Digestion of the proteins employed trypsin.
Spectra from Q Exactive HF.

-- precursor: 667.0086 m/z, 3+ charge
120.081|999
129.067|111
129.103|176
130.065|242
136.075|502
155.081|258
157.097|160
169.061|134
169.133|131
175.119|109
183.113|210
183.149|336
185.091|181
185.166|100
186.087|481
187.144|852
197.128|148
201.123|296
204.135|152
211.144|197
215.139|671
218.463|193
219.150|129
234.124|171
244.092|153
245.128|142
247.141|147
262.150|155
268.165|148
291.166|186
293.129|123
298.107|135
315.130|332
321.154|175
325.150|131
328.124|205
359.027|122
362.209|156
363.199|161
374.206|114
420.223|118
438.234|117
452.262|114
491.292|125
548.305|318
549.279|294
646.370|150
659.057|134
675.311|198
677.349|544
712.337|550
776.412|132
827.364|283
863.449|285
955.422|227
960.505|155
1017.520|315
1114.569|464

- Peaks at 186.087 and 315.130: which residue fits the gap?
  The residue mass of glutamate (E) is 129.043, which matches the gap of 129.043.

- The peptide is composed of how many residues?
  20 amino acid residues.

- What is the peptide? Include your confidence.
  GQEVNFPLPGPSVEGSLSGK
Certainty: firm, 99%
Could also be: none in contention

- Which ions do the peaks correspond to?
  204.135 y2
291.166 y3
548.305 y6
677.349 y7
776.412 y8
863.449 y9
960.505 y10
1017.520 y11
1114.569 y12
186.087 b2
315.130 b3
675.311 b6
129.103 y1-H2O
549.279 y12-NH3²⁺
169.061 b2-NH3
298.107 b3-NH3
268.165 int. LPG
438.234 int. PGPSV
120.081 immonium F

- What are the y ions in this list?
  y2, y3, y6, y7, y8, y9, y10, y11 and y12.

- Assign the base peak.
  The identity of the m/z 120.081 peak is immonium F: the immonium ion of phenylalanine.

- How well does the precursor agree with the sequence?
  The calculated m/z is 667.0092, so the error is -0.9 ppm.

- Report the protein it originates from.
  DNA-directed RNA polymerase II subunit RPB1 (ALT_0386, A0AAN4PEI0, Aspergillus lentulus), residues 201 to 220; it is shared, with other genes numbering 4.